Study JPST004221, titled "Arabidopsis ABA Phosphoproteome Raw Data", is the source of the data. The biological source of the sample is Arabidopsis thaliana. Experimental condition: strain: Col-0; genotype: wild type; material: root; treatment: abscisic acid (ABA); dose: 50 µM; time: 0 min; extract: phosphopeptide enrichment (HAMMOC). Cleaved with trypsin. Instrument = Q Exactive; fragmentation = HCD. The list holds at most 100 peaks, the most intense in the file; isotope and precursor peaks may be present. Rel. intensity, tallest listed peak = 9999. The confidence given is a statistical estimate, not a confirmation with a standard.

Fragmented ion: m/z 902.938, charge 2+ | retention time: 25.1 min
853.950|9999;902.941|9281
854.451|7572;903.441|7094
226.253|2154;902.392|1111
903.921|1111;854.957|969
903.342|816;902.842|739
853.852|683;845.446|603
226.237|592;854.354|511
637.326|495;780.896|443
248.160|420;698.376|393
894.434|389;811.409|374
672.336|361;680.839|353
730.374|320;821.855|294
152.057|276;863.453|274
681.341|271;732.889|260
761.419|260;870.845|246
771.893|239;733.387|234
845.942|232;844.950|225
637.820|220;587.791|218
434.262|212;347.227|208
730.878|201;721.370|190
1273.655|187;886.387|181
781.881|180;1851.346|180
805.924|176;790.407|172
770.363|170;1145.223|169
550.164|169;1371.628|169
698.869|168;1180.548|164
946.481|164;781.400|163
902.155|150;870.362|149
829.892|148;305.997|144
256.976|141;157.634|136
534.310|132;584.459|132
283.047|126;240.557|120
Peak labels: 248.160 y2, 347.227 y3, 434.262 y4, 587.791 b10-H3PO4^2, 637.326 b11-H3PO4^2, 680.839 b12-H3PO4^2, 681.341 b12-H3PO4^2 M+1, 698.376 y12^2, 730.374 b13-H3PO4^2, 730.878 b13-H3PO4^2 M+1, 732.889 y13-H3PO4^2, 733.387 y13-H3PO4^2 M+1, 761.419 y7, 770.363 b13-H2O^2, 780.896 b14-H3PO4^2, 781.400 b14-H3PO4^2 M+1, 781.881 y13^2, 829.892 b14^2, 853.950 p-H3PO4^2, 854.451 p-H3PO4^2 M+1, 854.957 p-H3PO4^2 M+2, 894.434 p-NH3^2, 902.941 p^2, 903.441 p^2 M+1, 946.481 b8-H3PO4, 1273.655 b11-H3PO4, 1371.628 b11
Top candidate: IES[+79.9663]NRHQVNNVSVTK, 0.99
Monoisotopic mass: 1803.8629 Da | Share of listed intensity explained: 75% | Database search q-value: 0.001 | Measured neutral mass: 1803.861 Da | Residues the ladder does not order: I1-E2, N4-V8, N9-V11